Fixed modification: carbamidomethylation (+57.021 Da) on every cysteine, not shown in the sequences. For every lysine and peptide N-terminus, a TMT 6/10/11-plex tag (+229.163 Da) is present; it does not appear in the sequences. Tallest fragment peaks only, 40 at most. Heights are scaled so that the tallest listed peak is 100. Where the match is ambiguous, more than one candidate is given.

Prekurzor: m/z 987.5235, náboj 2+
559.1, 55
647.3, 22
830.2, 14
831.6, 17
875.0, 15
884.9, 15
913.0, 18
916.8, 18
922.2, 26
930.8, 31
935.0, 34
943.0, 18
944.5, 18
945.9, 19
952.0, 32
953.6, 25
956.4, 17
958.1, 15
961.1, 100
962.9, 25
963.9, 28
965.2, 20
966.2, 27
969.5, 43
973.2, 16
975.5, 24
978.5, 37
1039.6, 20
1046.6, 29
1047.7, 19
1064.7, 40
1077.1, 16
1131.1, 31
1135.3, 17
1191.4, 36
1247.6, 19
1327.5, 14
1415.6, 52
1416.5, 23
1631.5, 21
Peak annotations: 559.1 [b3], 1415.6 [y13], 978.5 [p-H2O 2+], 1416.5 [y13 M+1], 1631.5 [y15], 830.2 [b6]
Suggested sequence: ITDTGLSYLSTMSSLR [60%]

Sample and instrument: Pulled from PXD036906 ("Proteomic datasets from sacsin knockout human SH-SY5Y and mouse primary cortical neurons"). organism=Mus musculus. The digest was prepared with trypsin. MS2 fragmentation method: CID. Fragments were measured at unit resolution, so match them within 0.5 m/z.